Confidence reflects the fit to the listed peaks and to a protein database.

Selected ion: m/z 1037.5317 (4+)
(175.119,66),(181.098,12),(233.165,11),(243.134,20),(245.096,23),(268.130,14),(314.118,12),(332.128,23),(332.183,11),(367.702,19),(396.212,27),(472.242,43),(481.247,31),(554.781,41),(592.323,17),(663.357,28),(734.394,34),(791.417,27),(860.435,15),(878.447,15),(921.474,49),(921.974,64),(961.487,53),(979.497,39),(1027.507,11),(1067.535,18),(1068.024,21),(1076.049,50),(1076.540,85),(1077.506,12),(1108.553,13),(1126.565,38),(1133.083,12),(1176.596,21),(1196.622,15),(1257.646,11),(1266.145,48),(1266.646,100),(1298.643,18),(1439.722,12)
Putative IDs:
1) [iTRAQ8plex]-GTEAAGSTFLEAIPM[Oxidation]SLPPDVEFNRPFLC[Carbamidomethyl]ILYDR (fairly confident, 90%)
Modified residues: an iTRAQ 8-plex tag on the N-terminus, oxidation on M15 and carbamidomethylation on C29
Elemental formula: C180[13C]7H288N45[15N]O56S2
Theoretical neutral mass: 4146.0749 Da
Precursor error: +5.5 ppm
Matched intensity: 55%
Cleavages seen: 13 of 33
Observed mass: 4146.098 Da
Stretches of unproven order: G1-E3, L10-A12, I13-L17, P19-D20, V21-R25, P26-D33
Peak assignments: 175.119 y1; 1196.622 y9; 921.474 y14(2+); 1027.507 y16(2+); 1076.049 y17(2+); 592.323 b3; 663.357 b4; 734.394 b5; 791.417 b6; 878.447 b7; 979.497 b8; 1126.565 b9; 1439.722 b12; 1067.535 y17-17(2+); 860.435 b7-18; 961.487 b8-18; 1108.553 b9-18; 243.134 internal LE; 245.096 internal PM[Oxidation]; 314.118 internal PM[Oxidation]S-18; 332.128 internal PM[Oxidation]S; 921.974 y14(2+)+i

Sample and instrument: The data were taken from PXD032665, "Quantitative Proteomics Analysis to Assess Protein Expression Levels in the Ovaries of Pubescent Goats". The sample material stems from Capra hircus. Recorded for this sample: strain: Anhui white goat; material: ovary; itraq mix: prepubertal and pubertal ovaries. Proteolysis was carried out with trypsin. Instrument used: Q Exactive HF.